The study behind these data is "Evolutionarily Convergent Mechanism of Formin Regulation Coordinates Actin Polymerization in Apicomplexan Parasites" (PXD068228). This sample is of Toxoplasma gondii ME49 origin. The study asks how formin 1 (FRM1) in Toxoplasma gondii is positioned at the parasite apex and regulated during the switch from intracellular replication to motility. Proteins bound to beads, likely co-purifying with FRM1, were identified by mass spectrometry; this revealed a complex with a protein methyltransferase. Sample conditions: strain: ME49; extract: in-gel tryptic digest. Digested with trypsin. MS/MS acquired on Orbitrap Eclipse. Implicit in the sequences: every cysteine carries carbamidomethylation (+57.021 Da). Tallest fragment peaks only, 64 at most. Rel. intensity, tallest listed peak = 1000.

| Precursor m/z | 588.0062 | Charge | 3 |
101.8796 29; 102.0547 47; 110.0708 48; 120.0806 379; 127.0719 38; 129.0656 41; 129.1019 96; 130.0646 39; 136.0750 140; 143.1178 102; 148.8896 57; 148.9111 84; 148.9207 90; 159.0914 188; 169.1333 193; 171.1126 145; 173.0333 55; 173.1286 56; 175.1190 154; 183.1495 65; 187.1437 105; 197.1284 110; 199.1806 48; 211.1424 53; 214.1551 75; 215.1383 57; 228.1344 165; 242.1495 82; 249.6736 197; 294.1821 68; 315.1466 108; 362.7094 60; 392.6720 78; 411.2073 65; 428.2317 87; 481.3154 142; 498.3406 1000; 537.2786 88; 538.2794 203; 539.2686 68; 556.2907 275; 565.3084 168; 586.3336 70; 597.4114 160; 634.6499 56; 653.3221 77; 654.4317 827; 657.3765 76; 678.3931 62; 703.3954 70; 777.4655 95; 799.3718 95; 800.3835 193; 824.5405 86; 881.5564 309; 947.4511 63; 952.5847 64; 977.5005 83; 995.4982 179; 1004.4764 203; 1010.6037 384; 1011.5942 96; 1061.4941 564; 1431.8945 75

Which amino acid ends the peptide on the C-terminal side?
Arginine [R].

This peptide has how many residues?
It contains 16 residues.

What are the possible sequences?
QLWQPVEGGLGVPLLR (99%)

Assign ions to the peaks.
immonium E	102.0547
int. GL-CO	143.1178
immonium W	159.0914
int. PV-CO	169.1333
int. GL	171.1126
y1	175.1190
int. PV	197.1284
a2	214.1551
int. GGL	228.1344
b2	242.1495
y4²⁺	249.6736
int. WQ	315.1466
b3-NH3	411.2073
b3	428.2317
y4-NH3	481.3154
y4	498.3406
b4-H2O	538.2794
b4-NH3	539.2686
b4	556.2907
y5	597.4114
y6	654.4317
y8	824.5405
y9	881.5564
b9-H2O	977.5005
b9	995.4982
y10	1010.6037